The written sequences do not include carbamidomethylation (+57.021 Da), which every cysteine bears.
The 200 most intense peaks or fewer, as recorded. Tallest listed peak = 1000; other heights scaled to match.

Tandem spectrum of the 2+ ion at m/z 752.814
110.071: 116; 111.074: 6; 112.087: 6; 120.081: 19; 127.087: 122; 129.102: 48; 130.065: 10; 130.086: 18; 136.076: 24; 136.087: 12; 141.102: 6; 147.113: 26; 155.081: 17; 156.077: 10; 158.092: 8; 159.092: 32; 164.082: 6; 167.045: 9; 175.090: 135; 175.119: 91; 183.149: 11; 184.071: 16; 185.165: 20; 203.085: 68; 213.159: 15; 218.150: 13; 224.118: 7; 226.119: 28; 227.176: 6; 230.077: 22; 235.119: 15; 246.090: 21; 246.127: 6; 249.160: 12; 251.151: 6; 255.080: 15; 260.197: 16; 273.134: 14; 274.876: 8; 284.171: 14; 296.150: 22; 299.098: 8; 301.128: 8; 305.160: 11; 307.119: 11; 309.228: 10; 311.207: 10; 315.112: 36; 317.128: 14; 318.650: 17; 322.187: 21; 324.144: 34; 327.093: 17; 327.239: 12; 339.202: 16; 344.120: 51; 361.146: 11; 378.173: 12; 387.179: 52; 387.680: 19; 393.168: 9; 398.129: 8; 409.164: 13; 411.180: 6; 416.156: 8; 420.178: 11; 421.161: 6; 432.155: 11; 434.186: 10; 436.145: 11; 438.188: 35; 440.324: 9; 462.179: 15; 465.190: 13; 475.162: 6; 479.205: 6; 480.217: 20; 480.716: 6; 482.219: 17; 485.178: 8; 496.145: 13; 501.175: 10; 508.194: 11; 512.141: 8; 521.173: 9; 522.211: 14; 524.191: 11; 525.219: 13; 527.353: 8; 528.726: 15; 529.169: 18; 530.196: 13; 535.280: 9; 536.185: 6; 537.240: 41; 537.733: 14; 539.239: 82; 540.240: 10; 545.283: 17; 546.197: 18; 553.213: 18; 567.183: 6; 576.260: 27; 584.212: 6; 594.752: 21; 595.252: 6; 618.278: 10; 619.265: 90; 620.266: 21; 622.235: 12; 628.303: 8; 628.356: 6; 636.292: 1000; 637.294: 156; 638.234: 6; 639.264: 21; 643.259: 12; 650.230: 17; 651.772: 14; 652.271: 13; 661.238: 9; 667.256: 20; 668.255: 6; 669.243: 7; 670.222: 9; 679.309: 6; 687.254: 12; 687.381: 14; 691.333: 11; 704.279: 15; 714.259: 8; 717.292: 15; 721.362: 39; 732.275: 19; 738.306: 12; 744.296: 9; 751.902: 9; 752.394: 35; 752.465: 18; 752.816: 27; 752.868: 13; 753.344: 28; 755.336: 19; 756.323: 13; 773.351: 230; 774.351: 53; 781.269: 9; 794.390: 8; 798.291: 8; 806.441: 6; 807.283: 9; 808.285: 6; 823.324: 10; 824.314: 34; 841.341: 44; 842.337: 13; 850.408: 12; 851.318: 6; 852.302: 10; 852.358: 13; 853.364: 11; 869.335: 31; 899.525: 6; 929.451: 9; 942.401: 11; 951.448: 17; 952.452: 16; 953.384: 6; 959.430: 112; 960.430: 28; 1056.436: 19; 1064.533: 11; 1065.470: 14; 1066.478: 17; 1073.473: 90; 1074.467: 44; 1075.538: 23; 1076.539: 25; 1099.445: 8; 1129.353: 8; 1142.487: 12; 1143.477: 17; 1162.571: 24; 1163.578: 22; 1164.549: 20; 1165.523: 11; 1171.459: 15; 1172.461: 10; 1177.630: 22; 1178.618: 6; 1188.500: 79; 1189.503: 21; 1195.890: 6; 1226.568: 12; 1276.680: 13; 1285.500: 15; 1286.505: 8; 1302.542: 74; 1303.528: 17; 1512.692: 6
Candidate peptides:
* AMNN[+0.9840]NWHPGCFR [high]
Chemical formula: C64H89N21O18S2 | Monoisotopic mass: 1503.6136 Da | Explained intensity: 69% | Protein match: LIM and senescent cell antigen-like-containing domain protein 2 (LIMS2, Q7Z4I7) | Residues: 90-101 | Protein's organism: Homo sapiens | Precursor neutral mass: 1503.613 Da | Residues the ladder does not order: none
Peak assignments:
636.29: y5
773.35: y6
637.29: y5 iso1
175.09: a2
127.09: internal PG-28
110.07: imm. H
959.43: y7
175.12: y1
619.27: y5-17
1073.47: y8
539.24: y4
1188.50: y9
1302.54: y10
203.09: b2
774.35: y6 iso1
387.18: y6^2
344.12: internal NN[+0.9840]N
1074.47: y8 iso1
841.34: a7
537.24: y8^2
315.11: internal PGC
438.19: internal NWH
324.14: internal WH
159.09: imm. W
869.34: b7
960.43: y7 iso1
752.82: parent^2
296.15: internal WH-28
230.08: internal NN[+0.9840]
322.19: y2
1189.50: y9 iso1
594.75: y9^2
620.27: y5-17 iso1
246.09: internal MN
480.22: y7^2
387.68: y6^2 iso1
120.08: imm. F
732.28: b6
553.21: internal N[+0.9840]NWH
546.20: b5
529.17: b5-17
482.22: y3
155.08: internal PG
235.12: internal HP
462.18: internal PGCF
704.28: a6
717.29: y11^2
528.73: y8-17^2
317.13: b3
651.77: y10^2
273.13: internal NW-28
522.21: y4-17
465.19: y3-17
842.34: a7 iso1
530.20: internal NN[+0.9840]NW
652.27: y10^2 iso1
756.32: y6-17
643.26: y10-17^2
432.16: b4
942.40: y7-17
305.16: y2-17
540.24: y4 iso1
852.30: b7-17
744.30: parent-17^2
416.16: internal N[+0.9840]NW
158.09: y1-17
301.13: internal NW
714.26: b6-18
112.09: imm. R-17
480.72: y7^2 iso1
111.07: imm. H iso1
851.32: b7-18
595.25: y9^2 iso1
475.16: internal MNN[+0.9840]N

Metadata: organism=Homo sapiens. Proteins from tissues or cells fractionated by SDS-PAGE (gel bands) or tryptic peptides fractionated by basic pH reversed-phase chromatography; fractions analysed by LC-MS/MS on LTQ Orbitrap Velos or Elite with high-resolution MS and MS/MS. Sample conditions: clinical group: histologically normal; time: adult; material: urinary bladder; extract: basic reversed-phase peptide fractionation; method: basic reversed-phase fractionation, LTQ Orbitrap Elite; fraction: 11. The protease here was trypsin. Fragmentation used: HCD.